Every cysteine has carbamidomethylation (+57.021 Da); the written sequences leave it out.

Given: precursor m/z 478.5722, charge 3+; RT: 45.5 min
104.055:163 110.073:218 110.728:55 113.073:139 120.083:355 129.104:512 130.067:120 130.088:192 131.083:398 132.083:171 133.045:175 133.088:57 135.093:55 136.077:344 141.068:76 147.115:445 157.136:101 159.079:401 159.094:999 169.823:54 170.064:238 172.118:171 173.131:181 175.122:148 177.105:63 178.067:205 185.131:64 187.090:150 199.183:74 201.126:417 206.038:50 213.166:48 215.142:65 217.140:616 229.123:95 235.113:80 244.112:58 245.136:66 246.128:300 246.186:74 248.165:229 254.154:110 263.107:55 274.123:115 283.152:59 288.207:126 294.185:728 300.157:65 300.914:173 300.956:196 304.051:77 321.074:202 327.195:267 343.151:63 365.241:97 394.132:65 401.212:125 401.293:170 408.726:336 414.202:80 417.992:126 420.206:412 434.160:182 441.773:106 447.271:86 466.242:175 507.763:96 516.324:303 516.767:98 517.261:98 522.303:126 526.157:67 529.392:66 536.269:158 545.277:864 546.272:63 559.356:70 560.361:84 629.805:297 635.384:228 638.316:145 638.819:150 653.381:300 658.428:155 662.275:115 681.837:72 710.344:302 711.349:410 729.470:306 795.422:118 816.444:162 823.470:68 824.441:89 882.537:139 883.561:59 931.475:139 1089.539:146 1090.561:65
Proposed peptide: ASWGTDYHDILR (confident, 99%)
Mods: none
Theoretical neutral mass: 1432.6735 Da
Precursor mass error: +14.8 ppm
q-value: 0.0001
Peak annotations:
imm(W)	159.094
y9^2	545.277
b2	159.079
a2	131.083
imm(Y)	136.077
y6^2	408.726
y4	516.324
y5	653.381
y10-NH3^2	629.805
y5^2	327.195
imm(H)	110.073
y7^2	466.242
y3	401.293
y6	816.444
y9-H2O^2	536.269
y10^2 iso1	638.819
y1	175.122
y9	1089.539
y10^2	638.316
y7	931.475
y2	288.207
y8^2	516.767
y8-H2O^2	507.763
b2-H2O	141.068
y11^2	681.837

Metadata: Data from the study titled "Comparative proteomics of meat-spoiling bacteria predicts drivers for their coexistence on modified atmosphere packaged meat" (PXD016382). Sample details: material: bacterial cells; medium: meat simulation medium; time: exponential growth phase. The proteins were cleaved with trypsin. Data were collected with HCD fragmentation on Q Exactive HF-X.